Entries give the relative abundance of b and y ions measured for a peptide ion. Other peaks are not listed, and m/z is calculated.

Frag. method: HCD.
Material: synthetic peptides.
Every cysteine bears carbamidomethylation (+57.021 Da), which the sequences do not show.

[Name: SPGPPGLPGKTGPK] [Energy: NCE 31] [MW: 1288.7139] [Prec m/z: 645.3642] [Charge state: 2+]
# m/e,intensity,Annotation
147.113,0.09,y1
185.092,0.17,b2
242.114,0.10,b3
244.166,0.05,y2
301.187,0.06,y3
339.166,0.09,b4
402.235,0.06,y4
436.219,0.01,b5
476.285,0.15,y10++
524.811,1.00,y11++
553.322,0.59,y12++
587.351,0.02,y6
601.848,0.30,y13++
606.325,0.08,b7
684.404,0.65,y7
797.488,0.04,y8
854.509,0.15,y9
888.494,0.01,b10
951.562,0.65,y10
989.541,0.01,b11
1046.563,0.02,b12
1048.615,0.14,y11
1105.636,0.29,y12
//

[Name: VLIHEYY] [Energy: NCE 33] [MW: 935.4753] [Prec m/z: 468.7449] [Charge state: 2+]
# m/e,intensity,Annotation
182.081,1.00,y1
213.160,0.33,b2
296.676,0.03,b5++
345.145,0.07,y2
463.303,0.21,b4
474.187,0.04,y3
592.345,0.39,b5
611.246,0.59,y4
724.330,0.29,y5
755.409,0.10,b6
837.414,0.19,y6
//

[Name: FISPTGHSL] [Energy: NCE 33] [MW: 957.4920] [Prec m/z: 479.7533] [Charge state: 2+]
# m/e,intensity,Annotation
110.071,0.11,immonium H
132.102,0.03,y1
219.134,0.05,y2
261.160,0.43,b2
306.161,0.26,y6++
348.192,0.09,b3
349.677,0.06,y7++
356.193,0.26,y3
413.214,0.20,y4
514.262,0.20,y5
611.315,0.49,y6
698.347,1.00,y7
811.431,0.04,y8
//

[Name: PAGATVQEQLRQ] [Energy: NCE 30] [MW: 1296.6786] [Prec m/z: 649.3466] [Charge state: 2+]
# m/e,intensity,Annotation
147.076,0.76,y1
169.097,0.57,b2
226.119,0.64,b3
297.156,0.68,b4
303.178,0.22,y2
398.203,0.26,b5
416.262,0.14,y3
497.272,0.17,b6
544.320,0.24,y4
576.312,0.27,b11++
600.820,0.05,y11++
625.330,0.06,b7
673.363,0.40,y5
754.373,0.06,b8
801.421,1.00,y6
900.490,0.62,y7
1001.537,0.83,y8
1072.575,0.16,y9
1129.596,0.84,y10
1200.633,0.45,y11
//

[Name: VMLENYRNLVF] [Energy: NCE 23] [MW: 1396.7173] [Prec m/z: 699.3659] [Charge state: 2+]
# m/e,intensity,Annotation
166.086,0.31,y1
231.116,0.23,b2
265.155,0.20,y2
344.200,0.08,b3
463.248,0.05,y7++
473.243,0.05,b4
510.750,0.21,b8++
567.292,1.00,b9++
584.311,0.08,y9++
616.826,0.61,b10++
648.383,0.08,y5
750.349,0.03,b6
811.446,0.07,y6
906.450,0.04,b7
925.489,0.15,y7
1020.493,0.13,b8
1054.532,0.17,y8
1133.577,0.56,b9
1167.616,0.33,y9
1232.646,0.16,b10
//

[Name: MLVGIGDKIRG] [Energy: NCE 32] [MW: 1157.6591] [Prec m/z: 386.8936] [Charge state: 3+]
# m/e,intensity,Annotation
173.116,0.03,y3++
232.140,0.05,y2
237.163,0.03,y4++
245.132,0.08,b2
294.677,0.03,y5++
323.188,0.18,y6++
345.224,0.14,y3
379.730,0.19,y7++
408.240,0.52,y8++
457.775,0.31,y9++
473.319,0.38,y4
514.306,0.05,b5
571.327,0.02,b6
588.346,0.14,y5
645.368,1.00,y6
758.452,0.13,y7
815.473,0.74,y8
914.542,0.04,y9
//

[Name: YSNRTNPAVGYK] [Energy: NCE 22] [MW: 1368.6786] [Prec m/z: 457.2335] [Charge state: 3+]
# m/e,intensity,Annotation
147.113,0.03,y1
251.103,0.08,b2
317.682,0.33,y6++
367.198,0.12,y3
368.672,0.11,b6++
417.199,0.06,b7++
452.717,0.14,b8++
466.266,0.36,y4
502.251,0.03,b9++
503.277,0.05,y9++
530.762,0.02,b10++
537.303,0.08,y5
560.299,0.53,y10++
603.815,1.00,y11++
622.294,0.03,b5
634.356,0.35,y6
736.337,0.18,b6
//